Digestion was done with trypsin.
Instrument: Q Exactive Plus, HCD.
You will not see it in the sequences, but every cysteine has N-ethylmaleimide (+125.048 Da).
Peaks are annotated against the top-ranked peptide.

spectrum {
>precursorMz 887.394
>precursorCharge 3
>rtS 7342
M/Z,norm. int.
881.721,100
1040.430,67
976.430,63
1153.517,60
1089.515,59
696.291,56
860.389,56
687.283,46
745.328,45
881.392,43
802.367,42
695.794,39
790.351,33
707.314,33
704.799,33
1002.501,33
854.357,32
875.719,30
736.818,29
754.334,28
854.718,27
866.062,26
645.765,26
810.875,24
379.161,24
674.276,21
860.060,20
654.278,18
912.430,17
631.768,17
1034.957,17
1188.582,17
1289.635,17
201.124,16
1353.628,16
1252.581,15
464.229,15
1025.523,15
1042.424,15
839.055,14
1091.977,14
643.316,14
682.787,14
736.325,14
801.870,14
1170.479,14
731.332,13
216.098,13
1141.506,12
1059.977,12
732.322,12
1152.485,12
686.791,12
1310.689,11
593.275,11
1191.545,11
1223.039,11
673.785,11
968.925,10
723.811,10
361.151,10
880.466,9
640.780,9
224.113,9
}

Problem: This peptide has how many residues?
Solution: Length: 21 residues.

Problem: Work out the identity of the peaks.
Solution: p-17^3+ 881.721 | y_8 1040.430 | y_8-64 976.430 | y_9 1153.517 | y_9-64 1089.515 | b_11-17^2+ 696.291 | b_12-18^2+ 745.328 | p-18^3+ 881.392 | b_13-17^2+ 802.367 | b_11-18^2+ 695.794 | y_7-64 790.351 | y_6 707.314 | b_11^2+ 704.799 | y_7 854.357 | b_12^2+ 754.334 | p-64^3+ 866.062 | b_10-17^2+ 645.765 | b_13^2+ 810.875 | b_3 379.161 | b_10^2+ 654.278 | y_16^2+ 1034.957 | y_10-64 1188.582 | y_11-64 1289.635 | internal-TV 201.124 | y_11 1353.628 | y_10 1252.581 | y_4 464.229 | y_17^2+ 1091.977 | y_6-64 643.316 | b_13-18^2+ 801.870 | b_9 1170.479 | b_2 216.098 | y_18^2+ 1141.506 | y_17-64^2+ 1059.977 | b_9-18 1152.485 | y_5 593.275 | y_19^2+ 1223.039 | b_15-17^2+ 968.925 | b_3-18 361.151

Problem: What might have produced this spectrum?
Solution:
  QSYVNHDYYHTVLWM[Oxidation]NEAM[Oxidation]AR (99%)

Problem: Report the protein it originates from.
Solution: procollagen-proline 4-dioxygenase (PH4alphaEFB, Q9VA69), residues 179 to 199.

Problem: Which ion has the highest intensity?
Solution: m/z 881.721: p-17^3+, the whole peptide after loss of ammonia.